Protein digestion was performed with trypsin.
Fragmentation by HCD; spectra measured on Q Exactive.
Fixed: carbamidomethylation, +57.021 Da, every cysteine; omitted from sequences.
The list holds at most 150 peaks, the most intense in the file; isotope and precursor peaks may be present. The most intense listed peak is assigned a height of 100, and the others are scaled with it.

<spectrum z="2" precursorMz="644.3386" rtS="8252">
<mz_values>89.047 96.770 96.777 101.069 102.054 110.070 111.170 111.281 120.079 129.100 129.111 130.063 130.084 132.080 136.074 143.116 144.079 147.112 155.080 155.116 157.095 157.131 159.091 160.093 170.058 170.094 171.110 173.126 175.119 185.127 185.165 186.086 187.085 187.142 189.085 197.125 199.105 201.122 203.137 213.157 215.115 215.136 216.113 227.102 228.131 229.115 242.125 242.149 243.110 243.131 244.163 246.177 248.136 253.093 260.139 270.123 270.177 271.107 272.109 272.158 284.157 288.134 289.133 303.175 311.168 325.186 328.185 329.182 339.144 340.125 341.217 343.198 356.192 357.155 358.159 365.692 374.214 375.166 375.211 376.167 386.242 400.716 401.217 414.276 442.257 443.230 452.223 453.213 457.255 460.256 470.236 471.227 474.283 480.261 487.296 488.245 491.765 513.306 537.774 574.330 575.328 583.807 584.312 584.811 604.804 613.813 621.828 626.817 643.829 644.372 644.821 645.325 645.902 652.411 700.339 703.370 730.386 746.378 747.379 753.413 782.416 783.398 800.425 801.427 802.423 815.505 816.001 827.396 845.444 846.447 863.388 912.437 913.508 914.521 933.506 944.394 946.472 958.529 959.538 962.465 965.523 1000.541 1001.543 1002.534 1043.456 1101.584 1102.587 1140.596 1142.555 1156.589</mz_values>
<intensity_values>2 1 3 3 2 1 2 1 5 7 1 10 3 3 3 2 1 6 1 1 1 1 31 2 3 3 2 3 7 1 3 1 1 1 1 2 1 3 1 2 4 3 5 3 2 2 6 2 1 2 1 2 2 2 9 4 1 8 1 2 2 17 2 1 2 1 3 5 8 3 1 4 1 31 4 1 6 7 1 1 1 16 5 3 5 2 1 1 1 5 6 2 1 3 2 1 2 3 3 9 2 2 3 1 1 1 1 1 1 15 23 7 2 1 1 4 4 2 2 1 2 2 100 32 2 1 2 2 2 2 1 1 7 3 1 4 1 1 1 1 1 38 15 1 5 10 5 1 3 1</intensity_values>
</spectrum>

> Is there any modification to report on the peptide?
No modifications to list.

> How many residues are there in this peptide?
11 amino acid residues.

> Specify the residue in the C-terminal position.
R, that is, arginine.

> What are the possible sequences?
WTSLPESIAQR
Confidence: high, 99%
Alternative assignments: n/a

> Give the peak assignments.
175.119 is y_1 | 303.175 is y_2 | 374.214 is y_3 | 487.296 is y_4 | 574.330 is y_5 | 703.370 is y_6 | 800.425 is y_7 | 400.716 is y_7^2 | 913.508 is y_8 | 457.255 is y_8^2 | 1000.541 is y_9 | 1101.584 is y_10 | 288.134 is b_2 | 375.166 is b_3 | 488.245 is b_4 | 782.416 is y_7-H2O | 783.398 is y_7-NH3 | 491.765 is y_9-H2O^2 | 270.123 is b_2-H2O | 357.155 is b_3-H2O | 470.236 is b_4-H2O | 260.139 is a_2 | 460.256 is a_4 | 185.127 is int(IA) | 189.085 is int(TS) | 201.122 is int(SL) | 227.102 is int(PE) | 272.158 is int(SIA) | 101.069 is Imm-Q | 102.054 is Imm-E | 159.091 is Imm-W | 160.093 is Imm-W isotope | 358.159 is b_3-H2O isotope | 376.167 is b_3 isotope | 401.217 is y_7^2 isotope | 575.328 is y_5 isotope | 801.427 is y_7 isotope | 1001.543 is y_9 isotope | 1102.587 is y_10 isotope